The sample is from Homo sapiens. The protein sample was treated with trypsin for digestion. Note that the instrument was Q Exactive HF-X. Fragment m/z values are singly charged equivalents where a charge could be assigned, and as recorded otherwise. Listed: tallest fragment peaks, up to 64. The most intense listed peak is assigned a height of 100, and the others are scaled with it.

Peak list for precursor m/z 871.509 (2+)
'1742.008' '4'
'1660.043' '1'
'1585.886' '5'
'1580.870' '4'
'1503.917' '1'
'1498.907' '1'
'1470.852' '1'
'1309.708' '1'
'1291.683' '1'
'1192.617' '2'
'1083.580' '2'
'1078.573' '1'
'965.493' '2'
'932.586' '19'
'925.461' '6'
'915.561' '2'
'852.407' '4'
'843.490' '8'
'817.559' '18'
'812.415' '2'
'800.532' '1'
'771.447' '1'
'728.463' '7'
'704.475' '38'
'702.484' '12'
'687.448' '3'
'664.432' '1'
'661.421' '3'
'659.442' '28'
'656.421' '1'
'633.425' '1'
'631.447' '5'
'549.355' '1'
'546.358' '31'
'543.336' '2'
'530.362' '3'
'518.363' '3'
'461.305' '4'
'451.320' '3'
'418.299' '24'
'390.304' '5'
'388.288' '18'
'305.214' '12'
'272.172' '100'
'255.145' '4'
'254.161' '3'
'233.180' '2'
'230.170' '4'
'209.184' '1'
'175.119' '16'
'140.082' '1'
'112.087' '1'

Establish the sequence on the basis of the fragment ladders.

With m/z 871.509 and charge 2+, the precursor has a neutral mass of 1741.003 Da.

y-ion series, C-terminus onward, starting at 19.018 (water plus a proton):
y1 175.119: +156.101 = R
y2 272.172: +97.053 = P
y3 704.475: +432.303 = K(+304.21)
y4 817.559: +113.084 = L/I
y5 932.586: +115.027 = D
y6 1083.580: +150.994 = C(+47.98)
The whole peptide (MH+) lies 658.43 above the last y ion, matching a gap (residues unknown)

We read the b series from the N-terminus, starting from a proton (1.007):
b1 418.299: +417.292 = L/I with the terminal +304.21
b2 546.358: +128.059 = Q
b3 659.442: +113.084 = L/I
b? 925.461: +266.019 = a gap (residues unknown)
b? 1470.852: +545.391 = a gap, perhaps K(+304.21) + L/I
(MH+ - H2O) less the final b ion: 253.15 = a gap, perhaps P + R

Match = (tmtpro)-LQIC(triox)DIK(tmtpro)PR, mass (calc.) = 1741.005 Da. These steps cannot tell L from I.

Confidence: 90%
Ions assigned: 112.087 immonium R-17, 175.119 y1, 254.161 y2-18, 255.145 y2-17, 272.172 y2, 305.214 whole tag, 390.304 a1, 418.299 b1, 518.363 a2, 530.362 int. K(tmtpro)P, 546.358 b2, 631.447 a3, 659.442 b3, 661.421 int. DIK(tmtpro), 687.448 y3-17, 704.475 y3, 800.532 y4-17, 812.415 int. C(triox)DIK(tmtpro), 817.559 y4, 915.561 y5-17, 925.461 b5, 932.586 y5, 1083.580 y6, 1470.852 b7, 1742.008 parent